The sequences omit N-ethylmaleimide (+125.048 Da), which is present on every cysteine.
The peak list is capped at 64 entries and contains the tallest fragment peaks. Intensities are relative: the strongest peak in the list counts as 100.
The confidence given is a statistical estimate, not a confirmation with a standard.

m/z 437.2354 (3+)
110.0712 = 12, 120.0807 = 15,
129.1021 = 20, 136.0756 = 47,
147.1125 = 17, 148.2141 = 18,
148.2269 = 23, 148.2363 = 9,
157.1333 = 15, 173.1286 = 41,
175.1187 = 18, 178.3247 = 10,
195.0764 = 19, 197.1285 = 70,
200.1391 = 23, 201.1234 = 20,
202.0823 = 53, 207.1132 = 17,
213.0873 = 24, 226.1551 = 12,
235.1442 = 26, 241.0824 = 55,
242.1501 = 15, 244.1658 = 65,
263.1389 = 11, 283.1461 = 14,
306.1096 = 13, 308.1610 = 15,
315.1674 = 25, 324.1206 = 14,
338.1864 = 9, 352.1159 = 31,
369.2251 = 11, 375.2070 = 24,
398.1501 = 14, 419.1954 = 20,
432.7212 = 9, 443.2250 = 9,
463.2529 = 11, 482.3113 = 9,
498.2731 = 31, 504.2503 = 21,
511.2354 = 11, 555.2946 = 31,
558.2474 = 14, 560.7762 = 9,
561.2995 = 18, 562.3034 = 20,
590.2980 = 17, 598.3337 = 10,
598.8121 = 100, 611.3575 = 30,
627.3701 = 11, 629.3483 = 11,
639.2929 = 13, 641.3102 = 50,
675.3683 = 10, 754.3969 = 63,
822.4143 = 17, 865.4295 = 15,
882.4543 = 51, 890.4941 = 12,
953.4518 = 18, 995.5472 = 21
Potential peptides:
1. LSNLQIHEMPK (prob. 99%)
Elemental formula: C57H96N16O17S | Monoisotopic mass: 1308.6860 Da | Mass error: -1.2 ppm | Bonds covered: 10 of 10 | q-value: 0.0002 | Precursor neutral mass: 1308.684 Da | Order not fixed by the main ion series: none
Matched peaks: {"147.1125": "y1", "244.1658": "y2", "375.2070": "y3", "504.2503": "y4", "641.3102": "y5", "754.3969": "y6", "882.4543": "y7", "995.5472": "y8", "498.2731": "y8^2", "555.2946": "y9^2", "598.8121": "y10^2", "201.1234": "b2", "315.1674": "b3", "129.1021": "y1-18", "226.1551": "y2-18", "865.4295": "y7-17", "432.7212": "y7-18^2", "590.2980": "y10-17^2", "173.1286": "a2", "202.0823": "internal SN", "242.1501": "internal LQ", "398.1501": "internal HEM", "443.2250": "internal SNLQ", "511.2354": "internal IHEM", "110.0712": "imm. H"}

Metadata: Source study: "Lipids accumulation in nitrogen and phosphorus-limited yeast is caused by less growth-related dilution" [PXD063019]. Species listed for the study: Yarrowia lipolytica and Rhodotorula toruloides. Recorded for this sample: strain: IFO0880; material: cells; method: label-free data-dependent acquisition, Orbitrap Fusion Lumos. Peptides were generated by digestion with trypsin. Which fragmentation method? HCD.